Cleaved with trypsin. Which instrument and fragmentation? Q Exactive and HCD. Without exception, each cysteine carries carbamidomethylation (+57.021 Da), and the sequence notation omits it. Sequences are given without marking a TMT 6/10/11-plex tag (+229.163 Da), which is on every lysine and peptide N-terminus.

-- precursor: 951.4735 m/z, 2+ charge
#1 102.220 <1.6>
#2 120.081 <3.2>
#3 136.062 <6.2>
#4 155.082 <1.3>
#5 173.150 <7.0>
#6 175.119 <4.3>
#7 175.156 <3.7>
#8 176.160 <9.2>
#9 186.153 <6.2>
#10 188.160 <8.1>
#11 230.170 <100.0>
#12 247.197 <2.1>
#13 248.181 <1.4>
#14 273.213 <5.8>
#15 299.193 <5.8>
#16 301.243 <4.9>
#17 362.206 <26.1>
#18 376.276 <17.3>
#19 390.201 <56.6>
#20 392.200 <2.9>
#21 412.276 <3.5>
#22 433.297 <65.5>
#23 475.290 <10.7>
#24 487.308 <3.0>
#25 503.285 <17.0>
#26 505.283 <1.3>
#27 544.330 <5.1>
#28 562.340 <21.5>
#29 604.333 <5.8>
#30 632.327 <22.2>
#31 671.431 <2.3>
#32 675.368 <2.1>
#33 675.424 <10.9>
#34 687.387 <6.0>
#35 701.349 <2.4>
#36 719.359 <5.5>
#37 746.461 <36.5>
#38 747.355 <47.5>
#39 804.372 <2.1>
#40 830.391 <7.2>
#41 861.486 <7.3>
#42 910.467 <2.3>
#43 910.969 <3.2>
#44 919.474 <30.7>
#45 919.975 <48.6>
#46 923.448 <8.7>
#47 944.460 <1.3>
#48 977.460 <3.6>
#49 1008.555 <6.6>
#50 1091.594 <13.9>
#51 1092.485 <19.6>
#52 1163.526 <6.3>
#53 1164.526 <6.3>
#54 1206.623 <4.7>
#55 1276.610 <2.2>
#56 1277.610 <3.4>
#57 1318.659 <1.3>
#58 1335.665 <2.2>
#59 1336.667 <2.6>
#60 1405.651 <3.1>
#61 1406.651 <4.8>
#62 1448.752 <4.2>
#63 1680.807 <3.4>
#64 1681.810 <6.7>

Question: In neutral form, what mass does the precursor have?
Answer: The calculation (m/z − 1.00728) × 2 returns 1900.932 Da.

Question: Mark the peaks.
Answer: y(1) +K 376.276, y(2) +G 433.297, y(3) +E 562.340, y(4) +L 675.424, y(5) +A 746.461, y(6) +D 861.486, y(7) +F 1008.555, b(1) +C 390.201, b(2) +L 503.285, b(3) +E 632.327, b(4) +D 747.355, y(3)-H2O 544.330, y(8)-CH4SO 1091.594, y(9)-CH4SO 1206.623, y(10)-CH4SO 1335.665, y(11)-CH4SO 1448.752, b(5)-CH4SO 830.391, b(6)-CH4SO 977.460, b(7)-CH4SO 1092.485, b(8)-CH4SO 1163.526, b(9)-CH4SO 1276.610, b(10)-CH4SO 1405.651, a(1) 362.206, a(2) 475.290, a(3) 604.333, a(4) 719.359, precursor-CH4SO++ 919.474, imm(F) 120.081, cleaved tag 230.170, precursor-CH4SO++ iso1 919.975, b(8)-CH4SO iso1 1164.526, b(9)-CH4SO iso1 1277.610, y(10)-CH4SO iso1 1336.667, b(10)-CH4SO iso1 1406.651

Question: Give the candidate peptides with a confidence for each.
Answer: CLEDM[Oxidation]FDALEGK
Confidence in the match: confident

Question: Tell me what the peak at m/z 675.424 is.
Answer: m/z: 675.424 | Ion: y(4) | Description: the last 4 residues (LEGK), charge 1+

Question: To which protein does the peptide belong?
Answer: Carnitine O-palmitoyltransferase 2, mitochondrial (Cpt2, P52825), residues 643 to 654.